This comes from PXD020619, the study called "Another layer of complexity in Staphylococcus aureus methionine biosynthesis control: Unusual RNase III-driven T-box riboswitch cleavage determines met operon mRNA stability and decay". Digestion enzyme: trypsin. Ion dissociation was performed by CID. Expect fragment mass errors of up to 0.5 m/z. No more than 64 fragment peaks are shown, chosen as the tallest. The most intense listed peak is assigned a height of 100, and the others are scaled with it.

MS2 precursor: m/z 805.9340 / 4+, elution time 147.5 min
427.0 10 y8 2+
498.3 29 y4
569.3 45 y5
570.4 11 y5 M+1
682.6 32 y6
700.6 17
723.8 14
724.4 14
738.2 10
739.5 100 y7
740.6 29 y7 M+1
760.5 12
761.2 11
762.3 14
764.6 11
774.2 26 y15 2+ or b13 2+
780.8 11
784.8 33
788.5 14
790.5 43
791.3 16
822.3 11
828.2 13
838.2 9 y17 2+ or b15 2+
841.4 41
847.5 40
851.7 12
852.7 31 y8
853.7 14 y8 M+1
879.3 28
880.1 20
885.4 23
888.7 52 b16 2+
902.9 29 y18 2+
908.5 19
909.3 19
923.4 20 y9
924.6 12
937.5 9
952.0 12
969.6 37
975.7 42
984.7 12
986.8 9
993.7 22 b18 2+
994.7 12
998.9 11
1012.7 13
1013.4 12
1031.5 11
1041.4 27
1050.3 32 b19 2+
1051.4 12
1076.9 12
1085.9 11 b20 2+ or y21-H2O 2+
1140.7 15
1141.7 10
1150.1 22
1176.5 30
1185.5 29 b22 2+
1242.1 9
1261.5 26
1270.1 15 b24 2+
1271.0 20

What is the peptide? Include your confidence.
YDATWADLPTK[Label:13C(6)15N(2)]FEAGTPLIAQAIGLAEAIR[Label:13C(6)15N(4)] (confident)

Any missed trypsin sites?
The peptide contains none.

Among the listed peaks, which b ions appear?
b16, b18, b19, b22 and b24.

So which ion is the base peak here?
The peak at m/z 739.5 belongs to y7, i.e. the last 7 residues (GLAEAIR), charge 1+.

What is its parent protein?
Probable cysteine desulfurase (csd, P63518), residues 265 to 294.